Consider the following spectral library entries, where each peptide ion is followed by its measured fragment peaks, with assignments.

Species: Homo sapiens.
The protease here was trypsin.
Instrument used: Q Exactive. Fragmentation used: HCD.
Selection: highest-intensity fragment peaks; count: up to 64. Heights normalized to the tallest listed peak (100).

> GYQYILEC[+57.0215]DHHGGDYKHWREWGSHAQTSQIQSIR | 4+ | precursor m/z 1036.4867
m/z 136.076 I 53 <Y immonium>
m/z 175.119 I 17 <y1>
m/z 193.097 I 100 <a2>
m/z 221.092 I 44 <b2>
m/z 238.119 I 10
m/z 249.160 I 9 <int(YI-28)>
m/z 264.135 I 11 <int(YQ-28)>
m/z 275.127 I 7 <int(HH)>
m/z 277.155 I 6 <int(YI)>
m/z 292.129 I 20 <int(YQ)>
m/z 349.151 I 84 <b3>
m/z 375.235 I 7 <y3>
m/z 388.186 I 6 <int(AQTS)>
m/z 405.213 I 6 <int(QYI)>
m/z 484.221 I 10 <a4>
m/z 503.294 I 10 <y4>
m/z 512.215 I 35 <b4>
m/z 580.276 I 7
m/z 616.378 I 8 <y5>
m/z 625.299 I 13 <b5>
m/z 744.434 I 7 <y6>
m/z 831.468 I 22 <y7>
m/z 833.424 I 6 <y20^3>
m/z 833.752 I 11 <y20^3 isotope>
m/z 910.113 I 9
m/z 932.520 I 28 <y8>
m/z 955.466 I 14 <y24^3>
m/z 977.211 I 10
m/z 977.460 I 16
m/z 977.709 I 17
m/z 981.965 I 7
m/z 1001.155 I 19 <y25^3>
m/z 1001.485 I 38 <y25^3 isotope>
m/z 1028.468 I 7
m/z 1032.235 I 6 <p-17^4>
m/z 1032.478 I 8 <p-17^4 isotope>
m/z 1032.729 I 13 <p-17^4 2nd isotope>
m/z 1060.583 I 23 <y9>
m/z 1087.172 I 6
m/z 1092.834 I 8 <y27^3>
m/z 1093.170 I 20 <y27^3 isotope>
m/z 1104.049 I 12 <y18^2>
m/z 1129.847 I 8
m/z 1131.204 I 6
m/z 1131.616 I 19 <y10>
m/z 1135.852 I 15 <y28^3>
m/z 1167.544 I 7
m/z 1167.874 I 17
m/z 1173.546 I 34 <y29^3>
m/z 1205.569 I 11
m/z 1211.245 I 23 <y30^3>
m/z 1249.634 I 23 <y20^2>
m/z 1251.110 I 9
m/z 1259.594 I 6
m/z 1265.596 I 26 <y31^3>
m/z 1297.569 I 7
m/z 1302.605 I 8
m/z 1308.616 I 7
m/z 1336.155 I 8
m/z 1355.667 I 7
m/z 1364.165 I 25 <y23^2>
m/z 1432.687 I 18 <y24^2>
m/z 1501.215 I 7 <y25^2>
m/z 1502.216 I 8
Est. probability: 99%